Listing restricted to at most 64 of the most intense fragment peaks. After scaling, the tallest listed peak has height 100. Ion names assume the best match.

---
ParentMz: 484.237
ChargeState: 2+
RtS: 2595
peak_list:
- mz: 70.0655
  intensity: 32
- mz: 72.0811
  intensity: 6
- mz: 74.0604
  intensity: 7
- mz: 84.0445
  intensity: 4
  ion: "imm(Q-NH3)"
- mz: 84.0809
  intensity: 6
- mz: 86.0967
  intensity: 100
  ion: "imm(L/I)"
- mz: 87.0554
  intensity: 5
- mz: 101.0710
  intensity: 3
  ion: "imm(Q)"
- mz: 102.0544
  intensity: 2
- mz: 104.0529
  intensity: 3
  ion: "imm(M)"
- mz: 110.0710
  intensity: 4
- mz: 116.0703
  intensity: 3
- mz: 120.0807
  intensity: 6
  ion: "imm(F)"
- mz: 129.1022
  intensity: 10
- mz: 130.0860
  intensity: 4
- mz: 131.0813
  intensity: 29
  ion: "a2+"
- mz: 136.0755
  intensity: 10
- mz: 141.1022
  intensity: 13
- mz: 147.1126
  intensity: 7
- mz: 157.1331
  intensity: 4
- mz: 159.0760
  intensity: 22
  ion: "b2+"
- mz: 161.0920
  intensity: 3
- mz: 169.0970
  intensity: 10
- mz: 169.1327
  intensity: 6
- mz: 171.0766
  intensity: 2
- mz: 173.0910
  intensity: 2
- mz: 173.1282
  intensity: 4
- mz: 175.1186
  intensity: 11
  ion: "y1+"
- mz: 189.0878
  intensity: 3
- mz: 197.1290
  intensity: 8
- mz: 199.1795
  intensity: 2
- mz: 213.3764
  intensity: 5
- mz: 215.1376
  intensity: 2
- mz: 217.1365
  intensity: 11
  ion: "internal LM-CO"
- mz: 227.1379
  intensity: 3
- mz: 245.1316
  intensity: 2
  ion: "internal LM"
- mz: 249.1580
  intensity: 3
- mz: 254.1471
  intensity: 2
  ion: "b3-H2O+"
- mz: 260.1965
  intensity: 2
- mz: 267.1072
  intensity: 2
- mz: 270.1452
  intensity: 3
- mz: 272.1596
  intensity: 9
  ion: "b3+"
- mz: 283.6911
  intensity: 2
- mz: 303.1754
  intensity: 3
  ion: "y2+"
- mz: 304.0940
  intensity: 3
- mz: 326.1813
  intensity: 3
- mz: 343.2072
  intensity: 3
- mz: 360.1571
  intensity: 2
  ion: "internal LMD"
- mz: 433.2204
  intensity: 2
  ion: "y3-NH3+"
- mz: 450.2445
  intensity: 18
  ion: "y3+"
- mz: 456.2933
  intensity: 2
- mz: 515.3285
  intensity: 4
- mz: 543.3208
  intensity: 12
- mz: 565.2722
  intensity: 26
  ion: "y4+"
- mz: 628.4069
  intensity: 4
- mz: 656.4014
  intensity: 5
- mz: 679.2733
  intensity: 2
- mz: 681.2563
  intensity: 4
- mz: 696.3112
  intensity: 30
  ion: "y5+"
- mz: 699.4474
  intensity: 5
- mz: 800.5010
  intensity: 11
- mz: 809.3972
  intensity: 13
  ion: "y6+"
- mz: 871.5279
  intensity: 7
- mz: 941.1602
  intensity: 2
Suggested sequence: SALMDFQR [near certain]
Modifications: none
Elemental formula: C41H66N12O13S
Calculated mass: 966.4593 Da
Explained intensity: 55%

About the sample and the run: Source species: Maribacter sp. MAR_2009_72. The study asks how particle-associated Maribacter strains degrade laminarin without a canonical polysaccharide utilization locus. Maribacter sp. MAR_2009_72 was grown on limiting casamino acids alone or with added laminarin, glucose or galactose, in triplicate cultures, and whole-cell proteomes were compared. Sample details: strain: MAR_2009_72 (DSM 29384); material: cells; medium: HaHa_100V with 0.3 g/L casamino acids; treatment: galactose; dose: 2 g/L; time: harvest at OD600 0.25. The enzyme used for digestion was trypsin. Acquired on Q Exactive HF with HCD.